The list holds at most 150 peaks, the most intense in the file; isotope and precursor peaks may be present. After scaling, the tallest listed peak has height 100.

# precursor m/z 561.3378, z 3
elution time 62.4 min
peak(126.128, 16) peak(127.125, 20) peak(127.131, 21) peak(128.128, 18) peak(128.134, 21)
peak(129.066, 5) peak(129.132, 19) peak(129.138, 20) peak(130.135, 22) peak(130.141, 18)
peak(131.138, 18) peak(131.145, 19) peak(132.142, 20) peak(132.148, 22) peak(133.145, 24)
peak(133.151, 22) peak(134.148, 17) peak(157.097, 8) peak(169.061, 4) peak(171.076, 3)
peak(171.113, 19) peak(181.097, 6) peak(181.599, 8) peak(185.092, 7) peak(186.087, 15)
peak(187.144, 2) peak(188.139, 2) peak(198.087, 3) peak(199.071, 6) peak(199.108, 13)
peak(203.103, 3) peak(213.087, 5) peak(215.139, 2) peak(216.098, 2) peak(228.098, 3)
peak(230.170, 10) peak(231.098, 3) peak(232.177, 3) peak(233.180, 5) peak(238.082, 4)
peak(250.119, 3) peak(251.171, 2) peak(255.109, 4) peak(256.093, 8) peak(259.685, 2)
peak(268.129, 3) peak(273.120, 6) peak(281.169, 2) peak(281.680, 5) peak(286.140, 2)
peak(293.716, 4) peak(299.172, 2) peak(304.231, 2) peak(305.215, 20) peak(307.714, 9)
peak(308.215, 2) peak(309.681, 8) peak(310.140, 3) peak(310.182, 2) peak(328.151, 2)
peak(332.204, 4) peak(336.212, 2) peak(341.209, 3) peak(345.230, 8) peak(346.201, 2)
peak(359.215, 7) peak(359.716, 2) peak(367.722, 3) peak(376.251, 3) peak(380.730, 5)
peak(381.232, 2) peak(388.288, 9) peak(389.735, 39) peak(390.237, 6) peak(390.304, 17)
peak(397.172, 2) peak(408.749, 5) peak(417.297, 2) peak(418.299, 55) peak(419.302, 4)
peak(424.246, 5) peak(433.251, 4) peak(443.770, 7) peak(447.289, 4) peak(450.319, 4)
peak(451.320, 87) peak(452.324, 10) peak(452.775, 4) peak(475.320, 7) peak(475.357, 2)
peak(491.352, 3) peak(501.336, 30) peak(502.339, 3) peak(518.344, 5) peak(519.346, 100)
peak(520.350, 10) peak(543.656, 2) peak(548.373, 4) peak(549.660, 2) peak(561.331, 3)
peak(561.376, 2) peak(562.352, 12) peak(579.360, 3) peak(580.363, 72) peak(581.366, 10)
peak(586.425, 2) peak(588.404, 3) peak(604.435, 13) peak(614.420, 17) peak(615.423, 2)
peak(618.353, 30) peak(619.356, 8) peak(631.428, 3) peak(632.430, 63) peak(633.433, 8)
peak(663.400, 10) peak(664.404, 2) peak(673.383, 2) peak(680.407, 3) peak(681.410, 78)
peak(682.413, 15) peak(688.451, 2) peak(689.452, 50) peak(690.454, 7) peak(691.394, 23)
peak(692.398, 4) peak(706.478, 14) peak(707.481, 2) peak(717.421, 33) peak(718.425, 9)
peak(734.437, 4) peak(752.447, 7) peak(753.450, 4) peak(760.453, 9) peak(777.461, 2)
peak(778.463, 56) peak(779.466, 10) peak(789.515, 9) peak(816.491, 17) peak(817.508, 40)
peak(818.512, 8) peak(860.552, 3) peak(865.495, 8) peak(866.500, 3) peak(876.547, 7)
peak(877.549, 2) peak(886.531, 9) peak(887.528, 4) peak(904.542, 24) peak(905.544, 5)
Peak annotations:
* 451.320 = y1 +K(+304.21)
* 580.363 = y2 +E
* 681.410 = y3 +T
* 341.209 = y3++
* 778.463 = y4 +P
* 389.735 = y4++
* 865.495 = y5 +S
* 433.251 = y5++
* 418.299 = b1 +(+304.21)-I
* 519.346 = b2 +T
* 632.430 = b3 +I
* 689.452 = b4 +G
* 817.508 = b5 +Q
* 904.542 = b6 +S
* 562.352 = y2-H2O
* 281.680 = y2-H2O++
* 663.400 = y3-H2O
* 332.204 = y3-H2O++
* 760.453 = y4-H2O
* 380.730 = y4-H2O++
* 424.246 = y5-H2O++
* 501.336 = b2-H2O
* 614.420 = b3-H2O
* 886.531 = b6-H2O
* 390.304 = a1
* 491.352 = a2
* 604.435 = a3
* 789.515 = a5
* 876.547 = a6
* 561.331 = p+++
* 157.097 = int(SP-CO)
* 171.113 = int(IG)
* 181.097 = int(PT-H2O)
* 185.092 = int(SP)
* 186.087 = int(GQ)
* 187.144 = int(TI-CO)
* 198.087 = int(QS-H2O)
* 199.108 = int(PT)
* 203.103 = int(TE-CO)
* 213.087 = int(TE-H2O)
* 215.139 = int(TI)
* 216.098 = int(QS)
* 231.098 = int(TE)
* 255.109 = int(GQS-H2O)
* 268.129 = int(SPT-H2O)
* 273.120 = int(GQS)
* 286.140 = int(SPT)
* 299.172 = int(IGQ)
* 310.140 = int(PTE-H2O)
* 328.151 = int(PTE)
* 305.215 = cleaved tag
* 126.128 = reporter
* 127.125 = reporter
* 127.131 = reporter
* 128.128 = reporter
* 128.134 = reporter
* 129.132 = reporter
* 129.138 = reporter
* 130.135 = reporter
* 130.141 = reporter
* 131.138 = reporter
* 131.145 = reporter
* 132.142 = reporter
* 132.148 = reporter
* 133.145 = reporter
* 133.151 = reporter
* 134.148 = reporter
* 381.232 = y4-H2O++ 13C
* 390.237 = y4++ 13C
* 419.302 = b1 13C
* 452.324 = y1 13C
* 502.339 = b2-H2O 13C
* 520.350 = b2 13C
* 581.366 = y2 13C
* 615.423 = b3-H2O 13C
* 633.433 = b3 13C
* 664.404 = y3-H2O 13C
* 682.413 = y3 13C
* 690.454 = b4 13C
* 779.466 = y4 13C
* 818.512 = b5 13C
* 866.500 = y5 13C
* 877.549 = a6 13C
* 887.528 = b6-H2O 13C
* 905.544 = b6 13C
Potential peptides:
- (+304.21)-ITIGQSPTEK(+304.21), very strong, 99%
Modified residues: a TMTpro tag on the N-terminus and a TMTpro tag on K10
Calculated mass: 1680.9907 Da
Mass error: +0.5 ppm
Share of listed intensity explained: 79%
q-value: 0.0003
Protein's organism: Mus musculus
Measured neutral mass: 1680.992 Da
Residues the ladder does not order: none

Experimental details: The sample material stems from Mus musculus. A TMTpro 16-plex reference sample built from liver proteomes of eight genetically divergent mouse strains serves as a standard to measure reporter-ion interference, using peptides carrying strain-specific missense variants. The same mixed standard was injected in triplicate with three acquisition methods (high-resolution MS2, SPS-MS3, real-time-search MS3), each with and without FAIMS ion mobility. Sample details: material: liver; mixed channels: liver from 8 mouse strains (129S1/SvImJ, A/J, C57BL/6J, CAST/EiJ, NOD/ShiLtJ, NZO/HlLtJ, PWK/PhJ, WSB/EiJ). The protein sample was treated with trypsin for digestion. These are HCD spectra acquired on Orbitrap Eclipse.